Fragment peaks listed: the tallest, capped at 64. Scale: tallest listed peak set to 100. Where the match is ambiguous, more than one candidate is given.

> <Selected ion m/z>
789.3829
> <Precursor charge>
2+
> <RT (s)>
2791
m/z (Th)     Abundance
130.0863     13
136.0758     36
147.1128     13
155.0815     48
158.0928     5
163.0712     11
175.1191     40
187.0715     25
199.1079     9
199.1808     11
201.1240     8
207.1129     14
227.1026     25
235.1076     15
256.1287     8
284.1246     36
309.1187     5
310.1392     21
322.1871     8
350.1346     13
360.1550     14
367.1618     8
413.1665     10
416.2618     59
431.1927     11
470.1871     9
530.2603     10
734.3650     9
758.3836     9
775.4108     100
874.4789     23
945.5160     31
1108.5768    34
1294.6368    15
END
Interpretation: GPEGEYAVPFDAVAR - 99%
PTMs: none | Monoisotopic mass: 1576.7522 Da | Error: -0.6 ppm | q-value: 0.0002 | From protein: Docking protein 2 (DOK2, F6WCN4) | Residues: 403-417 | Species: Equus caballus
Peak assignments: 136.08 immonium Y; 155.08 b2; 158.09 y1-NH3; 175.12 y1; 187.07 internal EG; 199.11 internal PE-CO; 207.11 internal YA-CO; 227.10 internal PE; 235.11 internal YA; 256.13 a3; 284.12 b3; 350.13 internal GEY; 360.16 internal PFD; 413.17 internal PEGE; 416.26 y4; 431.19 internal PFDA; 470.19 b5; 530.26 internal PFDAV; 758.38 y7-NH3; 775.41 y7; 874.48 y8; 945.52 y9; 1108.58 y10; 1294.64 y12

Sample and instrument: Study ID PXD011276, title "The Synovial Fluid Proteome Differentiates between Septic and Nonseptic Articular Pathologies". Sample source (organism): Equus caballus. Conditions of this sample: material: synovial fluid; health: healthy; collection: post mortem, abattoir; extract: ProteoMiner low-abundance protein enrichment, on-bead tryptic digest. Digestion: trypsin. MS used: Q Exactive.